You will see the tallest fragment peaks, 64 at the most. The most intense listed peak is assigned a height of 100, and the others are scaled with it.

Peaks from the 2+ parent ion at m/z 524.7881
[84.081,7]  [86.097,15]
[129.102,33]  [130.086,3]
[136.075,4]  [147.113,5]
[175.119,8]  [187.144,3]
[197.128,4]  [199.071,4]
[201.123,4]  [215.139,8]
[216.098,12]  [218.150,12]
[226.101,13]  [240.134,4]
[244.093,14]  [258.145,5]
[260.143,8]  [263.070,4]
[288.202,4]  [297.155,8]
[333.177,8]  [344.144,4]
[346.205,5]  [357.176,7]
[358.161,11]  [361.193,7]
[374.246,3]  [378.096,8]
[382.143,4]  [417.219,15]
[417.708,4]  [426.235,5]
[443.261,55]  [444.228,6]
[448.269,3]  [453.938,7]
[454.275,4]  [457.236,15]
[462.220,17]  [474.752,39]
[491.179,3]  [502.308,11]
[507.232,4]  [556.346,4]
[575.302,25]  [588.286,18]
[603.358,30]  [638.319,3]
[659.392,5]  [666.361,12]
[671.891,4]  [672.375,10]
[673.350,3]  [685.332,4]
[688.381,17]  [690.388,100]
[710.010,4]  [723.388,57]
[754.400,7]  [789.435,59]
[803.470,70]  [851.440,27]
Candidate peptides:
* MKTIIEDAK 99%
Calculated monoisotopic mass: 1047.5634 Da; Precursor error: -1.7 ppm; Cleavages seen: 7 of 8; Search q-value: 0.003; Protein: MICOS complex subunit Mic60 (Immt, Q8CAQ8); Residues: 304-312; Order not shown by the fragments: M1-K2
Matched peaks: 789.435 y7, 129.102 y1-H2O, 575.302 y5, 462.220 y4, 688.381 y6, 86.097 immonium L/I, 218.150 y2, 358.161 IED internal, 333.177 y3, 260.143 b2, 84.081 immonium K-NH3, 361.193 b3, 147.113 y1, 201.123 y2-NH3, 130.086 y1-NH3

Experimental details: In terms of species, the sample is from Mus musculus. The sample: strain: CBB6F1; material: mandible (dentary); genotype: wild type; treatment: post-mortem at 21 °C; time: 24 h post-mortem. The proteins had been digested by trypsin. Note that the instrument was Q Exactive.